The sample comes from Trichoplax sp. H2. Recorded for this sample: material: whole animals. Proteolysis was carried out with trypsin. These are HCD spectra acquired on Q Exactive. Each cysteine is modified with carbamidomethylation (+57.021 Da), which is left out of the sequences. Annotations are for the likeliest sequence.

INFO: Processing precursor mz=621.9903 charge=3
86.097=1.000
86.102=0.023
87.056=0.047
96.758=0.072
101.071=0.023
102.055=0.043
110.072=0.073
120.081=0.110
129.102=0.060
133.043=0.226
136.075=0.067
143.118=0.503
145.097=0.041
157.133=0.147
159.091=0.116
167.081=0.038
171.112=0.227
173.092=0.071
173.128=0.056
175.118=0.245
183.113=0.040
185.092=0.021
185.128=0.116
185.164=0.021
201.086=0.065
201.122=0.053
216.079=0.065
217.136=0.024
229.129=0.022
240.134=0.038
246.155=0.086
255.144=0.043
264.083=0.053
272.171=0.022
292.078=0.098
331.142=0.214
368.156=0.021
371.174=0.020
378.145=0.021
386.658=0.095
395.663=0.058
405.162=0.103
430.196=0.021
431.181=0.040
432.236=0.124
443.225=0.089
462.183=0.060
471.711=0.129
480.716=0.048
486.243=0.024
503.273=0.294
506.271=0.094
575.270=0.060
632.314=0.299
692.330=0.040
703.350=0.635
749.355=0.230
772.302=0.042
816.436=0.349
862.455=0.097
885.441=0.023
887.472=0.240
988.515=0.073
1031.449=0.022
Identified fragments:
y1	175.118
y2	272.171
y4	506.271
y6	692.330
y7	749.355
y2-NH3	255.144
b8-H2O	885.441
a1	101.071
immonium L/I	86.097
immonium F	120.081
First choice: QFIDAQVTVIGADFSPR
Probability: 90%
Mods: none
Chemical formula: C84H130N22O26
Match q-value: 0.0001
Looks chimeric with: AVCMLSNTTAIAEAWAR, charge 3, m/z 622.31; its peaks: b2 171.112, y2 246.155, b3 331.142, y3 432.236, b4 462.183, y4 503.273, b5 575.270, y5 632.314, y6 703.350, y7 816.436, y8 887.472, y9 988.515